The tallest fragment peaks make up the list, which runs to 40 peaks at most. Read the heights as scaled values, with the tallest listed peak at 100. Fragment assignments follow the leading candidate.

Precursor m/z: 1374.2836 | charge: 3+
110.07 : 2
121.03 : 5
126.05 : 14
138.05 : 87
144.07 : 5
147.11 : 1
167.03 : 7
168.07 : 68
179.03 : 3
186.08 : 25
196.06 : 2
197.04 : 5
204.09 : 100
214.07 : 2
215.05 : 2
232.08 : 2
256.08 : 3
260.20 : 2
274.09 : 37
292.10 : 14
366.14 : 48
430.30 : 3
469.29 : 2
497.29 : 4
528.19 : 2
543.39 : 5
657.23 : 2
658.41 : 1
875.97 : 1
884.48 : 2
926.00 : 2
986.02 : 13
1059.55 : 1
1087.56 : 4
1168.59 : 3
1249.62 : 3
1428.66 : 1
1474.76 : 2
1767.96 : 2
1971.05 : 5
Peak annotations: [(147.11, "y1"), (260.20, "y2"), (430.30, "y4"), (543.39, "y5"), (658.41, "y6"), (497.29, "b4"), (469.29, "a4"), (138.05, "HexNAc fragment oxonium"), (144.07, "HexNAc fragment oxonium"), (168.07, "HexNAc-2H2O oxonium"), (186.08, "HexNAc-H2O oxonium"), (204.09, "HexNAc oxonium"), (366.14, "HexHexNAc oxonium"), (528.19, "Hex2HexNAc oxonium"), (884.48, "Y0^2+"), (986.02, "Y1^2+"), (1087.56, "Y2^2+"), (1168.59, "Y3^2+"), (1249.62, "Y4^2+"), (1767.96, "Y0"), (1971.05, "Y1"), (110.07, "imm H")]
Match: VIFHPDNSTVDIGLIK with an N-glycan of about 2353 Da, composition not settled (confidence 0.90)
Measured neutral mass: 4119.829 Da

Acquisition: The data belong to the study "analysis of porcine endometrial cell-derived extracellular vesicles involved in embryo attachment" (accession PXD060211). The sample was taken from Sus scrofa domesticus. Experimental condition: strain: primary endometrial cells; material: extracellular vesicles from cell culture medium; medium: DMEM without fetal bovine serum. Proteolysis was carried out with trypsin. Mass spectrometer: Q Exactive.